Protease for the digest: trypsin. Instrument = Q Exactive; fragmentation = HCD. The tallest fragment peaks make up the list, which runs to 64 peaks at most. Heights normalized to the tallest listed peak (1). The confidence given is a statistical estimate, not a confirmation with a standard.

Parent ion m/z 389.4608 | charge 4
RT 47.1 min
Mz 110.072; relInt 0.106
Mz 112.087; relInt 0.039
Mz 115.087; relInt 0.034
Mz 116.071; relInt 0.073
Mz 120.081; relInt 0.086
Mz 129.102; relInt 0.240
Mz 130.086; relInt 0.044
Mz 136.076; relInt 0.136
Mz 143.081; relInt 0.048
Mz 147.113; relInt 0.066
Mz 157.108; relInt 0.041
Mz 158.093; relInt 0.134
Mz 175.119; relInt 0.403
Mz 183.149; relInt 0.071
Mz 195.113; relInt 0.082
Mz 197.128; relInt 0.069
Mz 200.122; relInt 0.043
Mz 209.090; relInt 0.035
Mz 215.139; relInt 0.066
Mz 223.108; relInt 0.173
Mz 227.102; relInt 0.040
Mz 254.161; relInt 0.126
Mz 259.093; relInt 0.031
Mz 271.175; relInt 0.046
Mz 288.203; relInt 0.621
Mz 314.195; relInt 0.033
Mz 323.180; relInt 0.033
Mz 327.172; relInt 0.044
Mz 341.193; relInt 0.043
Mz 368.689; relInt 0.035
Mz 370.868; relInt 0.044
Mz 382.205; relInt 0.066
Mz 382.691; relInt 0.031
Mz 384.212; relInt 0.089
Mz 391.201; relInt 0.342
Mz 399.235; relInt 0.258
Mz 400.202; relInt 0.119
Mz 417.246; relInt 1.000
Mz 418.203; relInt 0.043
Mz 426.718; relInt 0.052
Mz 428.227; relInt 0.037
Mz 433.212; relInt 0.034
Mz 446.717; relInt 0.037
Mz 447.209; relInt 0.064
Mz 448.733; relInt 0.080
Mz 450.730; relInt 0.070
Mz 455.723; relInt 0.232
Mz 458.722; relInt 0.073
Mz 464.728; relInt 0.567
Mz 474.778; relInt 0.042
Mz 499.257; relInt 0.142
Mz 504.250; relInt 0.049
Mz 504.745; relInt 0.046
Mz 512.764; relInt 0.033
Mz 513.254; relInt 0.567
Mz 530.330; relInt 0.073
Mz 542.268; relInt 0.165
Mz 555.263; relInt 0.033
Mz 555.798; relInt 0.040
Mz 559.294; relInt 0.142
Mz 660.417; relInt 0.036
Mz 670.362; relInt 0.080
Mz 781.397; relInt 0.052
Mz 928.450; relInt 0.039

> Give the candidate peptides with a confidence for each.
RPSSNKEEPIEIR (0.99)

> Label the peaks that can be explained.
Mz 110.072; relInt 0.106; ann n/a
Mz 112.087; relInt 0.039; ann imm(R-NH3)
Mz 115.087; relInt 0.034; ann n/a
Mz 116.071; relInt 0.073; ann n/a
Mz 120.081; relInt 0.086; ann n/a
Mz 129.102; relInt 0.240; ann n/a
Mz 130.086; relInt 0.044; ann n/a
Mz 136.076; relInt 0.136; ann n/a
Mz 143.081; relInt 0.048; ann n/a
Mz 147.113; relInt 0.066; ann n/a
Mz 157.108; relInt 0.041; ann y1-H2O
Mz 158.093; relInt 0.134; ann y1-NH3
Mz 175.119; relInt 0.403; ann y1
Mz 183.149; relInt 0.071; ann n/a
Mz 195.113; relInt 0.082; ann n/a
Mz 197.128; relInt 0.069; ann n/a
Mz 200.122; relInt 0.043; ann y3-H2O^2
Mz 209.090; relInt 0.035; ann internal-EP-H2O
Mz 215.139; relInt 0.066; ann n/a
Mz 223.108; relInt 0.173; ann n/a
Mz 227.102; relInt 0.040; ann internal-EP
Mz 254.161; relInt 0.126; ann b2
Mz 259.093; relInt 0.031; ann internal-EE
Mz 271.175; relInt 0.046; ann y2-NH3
Mz 288.203; relInt 0.621; ann y2
Mz 314.195; relInt 0.033; ann y5^2
Mz 323.180; relInt 0.033; ann b3-H2O
Mz 327.172; relInt 0.044; ann b6-NH3^2
Mz 341.193; relInt 0.043; ann b3
Mz 368.689; relInt 0.035; ann n/a
Mz 370.868; relInt 0.044; ann n/a
Mz 382.205; relInt 0.066; ann n/a
Mz 382.691; relInt 0.031; ann n/a
Mz 384.212; relInt 0.089; ann n/a
Mz 391.201; relInt 0.342; ann b7-H2O^2
Mz 399.235; relInt 0.258; ann y3-H2O
Mz 400.202; relInt 0.119; ann b7^2
Mz 417.246; relInt 1.000; ann y3
Mz 418.203; relInt 0.043; ann n/a
Mz 426.718; relInt 0.052; ann n/a
Mz 428.227; relInt 0.037; ann b4
Mz 433.212; relInt 0.034; ann n/a
Mz 446.717; relInt 0.037; ann n/a
Mz 447.209; relInt 0.064; ann n/a
Mz 448.733; relInt 0.080; ann n/a
Mz 450.730; relInt 0.070; ann n/a
Mz 455.723; relInt 0.232; ann b8-H2O^2
Mz 458.722; relInt 0.073; ann n/a
Mz 464.728; relInt 0.567; ann b8^2
Mz 474.778; relInt 0.042; ann n/a
Mz 499.257; relInt 0.142; ann n/a
Mz 504.250; relInt 0.049; ann b9-H2O^2
Mz 504.745; relInt 0.046; ann b9-NH3^2
Mz 512.764; relInt 0.033; ann n/a
Mz 513.254; relInt 0.567; ann b9^2
Mz 530.330; relInt 0.073; ann y4
Mz 542.268; relInt 0.165; ann b5
Mz 555.263; relInt 0.033; ann n/a
Mz 555.798; relInt 0.040; ann y9-NH3^2
Mz 559.294; relInt 0.142; ann n/a
Mz 660.417; relInt 0.036; ann n/a
Mz 670.362; relInt 0.080; ann b6
Mz 781.397; relInt 0.052; ann b7-H2O
Mz 928.450; relInt 0.039; ann b8